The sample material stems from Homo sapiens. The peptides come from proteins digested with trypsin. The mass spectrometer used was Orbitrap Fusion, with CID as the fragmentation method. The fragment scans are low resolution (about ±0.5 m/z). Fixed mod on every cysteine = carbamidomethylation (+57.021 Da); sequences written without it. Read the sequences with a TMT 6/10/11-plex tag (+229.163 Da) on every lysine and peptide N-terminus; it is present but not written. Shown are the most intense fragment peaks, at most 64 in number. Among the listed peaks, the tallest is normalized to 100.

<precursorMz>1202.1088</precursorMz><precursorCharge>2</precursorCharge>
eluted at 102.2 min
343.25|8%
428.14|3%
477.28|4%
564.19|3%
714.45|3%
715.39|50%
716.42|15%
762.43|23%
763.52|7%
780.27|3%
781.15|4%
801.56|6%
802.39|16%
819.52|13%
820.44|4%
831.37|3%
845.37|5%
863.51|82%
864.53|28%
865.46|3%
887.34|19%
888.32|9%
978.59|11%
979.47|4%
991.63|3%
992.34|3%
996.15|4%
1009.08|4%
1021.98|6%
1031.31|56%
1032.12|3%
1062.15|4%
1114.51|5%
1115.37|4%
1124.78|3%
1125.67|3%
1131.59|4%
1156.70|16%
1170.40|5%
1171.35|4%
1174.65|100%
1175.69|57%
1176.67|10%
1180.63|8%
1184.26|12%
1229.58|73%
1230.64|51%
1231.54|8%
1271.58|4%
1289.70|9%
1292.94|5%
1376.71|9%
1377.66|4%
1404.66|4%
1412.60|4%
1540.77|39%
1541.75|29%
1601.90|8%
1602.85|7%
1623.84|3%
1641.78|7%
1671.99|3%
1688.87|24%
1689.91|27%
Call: IPCDSPQSDPVDTPTSTK 0.99
Chemical formula: C96[13C]8H169N23[15N]2O37S
Monoisotopic mass: 2402.2041 Da
Precursor mass error: -0.4 ppm
Protein match: Proliferation marker protein Ki-67 (MKI67, P46013)
Residues: 1249-1266
Peak assignments: 343.25 = b1, 477.28 = y2, 715.39 = b4, 716.42 = b4 isotope, 762.43 = y5, 763.52 = y5 isotope, 801.56 = y13++, 802.39 = b5, 863.51 = y6, 864.53 = y6 isotope, 978.59 = y7, 979.47 = y7 isotope, 1021.98 = y17-H2O++, 1031.31 = y17++, 1114.51 = b8, 1115.37 = b8 isotope, 1156.70 = y9-H2O, 1174.65 = y9, 1175.69 = y9 isotope, 1229.58 = b9, 1230.64 = b9 isotope, 1271.58 = y10-H2O, 1289.70 = y10, 1376.71 = y11, 1377.66 = y11 isotope, 1540.77 = b12, 1541.75 = b12 isotope, 1601.90 = y13, 1602.85 = y13 isotope, 1623.84 = b13-H2O, 1641.78 = b13, 1688.87 = y14, 1689.91 = y14 isotope